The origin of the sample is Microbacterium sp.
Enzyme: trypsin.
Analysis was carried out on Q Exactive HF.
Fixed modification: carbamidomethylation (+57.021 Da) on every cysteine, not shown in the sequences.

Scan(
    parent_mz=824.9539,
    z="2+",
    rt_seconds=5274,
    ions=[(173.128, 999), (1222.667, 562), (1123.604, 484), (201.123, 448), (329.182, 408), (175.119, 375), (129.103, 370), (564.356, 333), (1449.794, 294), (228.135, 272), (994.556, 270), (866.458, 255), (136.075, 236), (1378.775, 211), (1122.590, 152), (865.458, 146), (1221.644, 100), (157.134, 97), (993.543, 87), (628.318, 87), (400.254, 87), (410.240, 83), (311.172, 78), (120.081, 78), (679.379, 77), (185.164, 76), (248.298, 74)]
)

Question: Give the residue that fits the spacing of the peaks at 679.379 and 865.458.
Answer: A difference of 186.079 is observed; it matches tryptophan (W), residue mass 186.079.

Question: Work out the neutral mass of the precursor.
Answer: 1647.893 Da, found by subtracting 1.00728 from the m/z and multiplying the difference by 2.

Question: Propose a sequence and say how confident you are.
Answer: SIAGVVEKWDLYIR - 99%

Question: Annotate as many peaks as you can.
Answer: {"136.075": "imm(Y)", "173.128": "a2+", "175.119": "y1+", "201.123": "b2+", "228.135": "AGV internal", "311.172": "b4-H2O+", "329.182": "b4+", "410.240": "b5-H2O+", "564.356": "y4+", "679.379": "y5+", "865.458": "y6+", "993.543": "y7+", "1122.590": "y8+", "1221.644": "y9+"}

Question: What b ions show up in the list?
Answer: b2 and b4.

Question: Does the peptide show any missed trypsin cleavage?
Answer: The count is 1, after K8.